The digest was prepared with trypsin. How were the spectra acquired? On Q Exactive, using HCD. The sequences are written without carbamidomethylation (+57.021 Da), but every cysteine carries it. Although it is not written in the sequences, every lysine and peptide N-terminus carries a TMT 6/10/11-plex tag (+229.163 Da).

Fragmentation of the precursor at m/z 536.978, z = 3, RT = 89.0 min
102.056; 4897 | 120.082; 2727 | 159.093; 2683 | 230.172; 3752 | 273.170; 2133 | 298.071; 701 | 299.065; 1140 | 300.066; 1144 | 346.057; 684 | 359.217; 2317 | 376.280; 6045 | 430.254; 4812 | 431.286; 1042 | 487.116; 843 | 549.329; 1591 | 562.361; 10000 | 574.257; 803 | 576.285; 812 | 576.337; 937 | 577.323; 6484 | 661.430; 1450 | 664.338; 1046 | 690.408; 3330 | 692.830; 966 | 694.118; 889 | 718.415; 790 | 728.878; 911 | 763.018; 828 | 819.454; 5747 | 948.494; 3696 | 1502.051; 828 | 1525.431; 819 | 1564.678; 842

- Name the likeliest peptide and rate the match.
  EAFLEEVWK
Confidence in the match: 99%
Other possibilities: none close

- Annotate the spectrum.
  y1 (376.280), y2 (562.361), y3 (661.430), b1 (359.217), b2 (430.254), b3 (577.323), b4 (690.408), b5 (819.454), b6 (948.494), y2-NH3^2 (273.170), a3 (549.329), imm(E) (102.056), imm(F) (120.082), imm(W) (159.093), cleaved tag (230.172)

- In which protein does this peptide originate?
  Valine--tRNA ligase (Vars1, Q9Z1Q9, Mus musculus), residues 409 to 417.